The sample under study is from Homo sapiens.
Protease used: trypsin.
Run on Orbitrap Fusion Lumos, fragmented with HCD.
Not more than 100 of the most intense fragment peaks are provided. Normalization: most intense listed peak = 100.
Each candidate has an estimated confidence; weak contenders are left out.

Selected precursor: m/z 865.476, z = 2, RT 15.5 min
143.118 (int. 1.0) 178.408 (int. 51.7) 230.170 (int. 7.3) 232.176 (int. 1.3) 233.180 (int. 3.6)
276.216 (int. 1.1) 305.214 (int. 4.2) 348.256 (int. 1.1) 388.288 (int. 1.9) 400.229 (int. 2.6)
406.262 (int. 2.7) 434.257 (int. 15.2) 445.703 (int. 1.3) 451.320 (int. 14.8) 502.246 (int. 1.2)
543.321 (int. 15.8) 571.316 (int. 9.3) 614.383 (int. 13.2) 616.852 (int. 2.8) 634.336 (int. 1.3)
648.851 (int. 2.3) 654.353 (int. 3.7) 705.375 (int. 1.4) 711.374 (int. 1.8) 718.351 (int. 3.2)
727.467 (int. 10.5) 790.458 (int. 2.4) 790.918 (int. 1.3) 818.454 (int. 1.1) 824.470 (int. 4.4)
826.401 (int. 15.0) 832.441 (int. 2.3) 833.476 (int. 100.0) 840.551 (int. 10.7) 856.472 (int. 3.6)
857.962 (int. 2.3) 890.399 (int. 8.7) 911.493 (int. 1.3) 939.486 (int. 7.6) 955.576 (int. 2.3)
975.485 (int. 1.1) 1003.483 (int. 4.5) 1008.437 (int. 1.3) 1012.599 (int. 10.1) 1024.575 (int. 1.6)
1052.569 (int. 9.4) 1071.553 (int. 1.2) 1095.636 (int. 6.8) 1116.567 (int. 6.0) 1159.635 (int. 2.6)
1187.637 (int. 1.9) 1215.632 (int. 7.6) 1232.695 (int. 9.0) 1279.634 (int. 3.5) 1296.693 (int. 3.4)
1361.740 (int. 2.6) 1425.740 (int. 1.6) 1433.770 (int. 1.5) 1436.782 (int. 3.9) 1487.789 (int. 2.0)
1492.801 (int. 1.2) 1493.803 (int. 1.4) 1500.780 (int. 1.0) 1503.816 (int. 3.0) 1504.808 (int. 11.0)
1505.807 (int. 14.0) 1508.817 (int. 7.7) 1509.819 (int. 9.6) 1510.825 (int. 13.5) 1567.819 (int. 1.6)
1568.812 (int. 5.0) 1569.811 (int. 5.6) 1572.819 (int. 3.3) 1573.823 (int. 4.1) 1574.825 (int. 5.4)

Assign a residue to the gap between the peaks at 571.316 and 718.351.
The gap is 147.035, which matches methionine (M) with oxidation, residue mass 147.035.

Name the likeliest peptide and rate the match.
{"(tmtpro)-EHM(ox)GDILYK(tmtpro)": 0.99}

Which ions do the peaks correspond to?
305.214 (tag ion), 406.262 (a1), 434.257 (b1), 445.703 (b5 2+), 451.320 (y1), 502.246 (b6 2+), 543.321 (a2), 571.316 (b2), 614.383 (y2), 616.852 (y8-CH4SO 2+), 648.851 (y8 2+), 654.353 (b3-CH4SO), 711.374 (b4-CH4SO), 718.351 (b3), 727.467 (y3), 826.401 (b5-CH4SO), 833.476 (precursor-CH4SO 2+), 840.551 (y4), 856.472 (precursor-H2O 2+), 890.399 (b5), 939.486 (b6-CH4SO), 955.576 (y5), 975.485 (a6), 1003.483 (b6), 1012.599 (y6), 1052.569 (b7-CH4SO), 1095.636 (y7-CH4SO), 1116.567 (b7), 1159.635 (y7), 1215.632 (b8-CH4SO), 1232.695 (y8-CH4SO), 1279.634 (b8), 1296.693 (y8)

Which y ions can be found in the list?
y1, y2, y3, y4, y5, y6, y7 and y8.

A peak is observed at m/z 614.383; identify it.
You are looking at y2 at m/z 614.383, which corresponds to the last 2 residues (YK), charge 1+.

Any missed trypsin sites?
Missed sites: 0.

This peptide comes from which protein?
V-type proton ATPase catalytic subunit A (ATP6V1A, P38606), residues 572 to 580.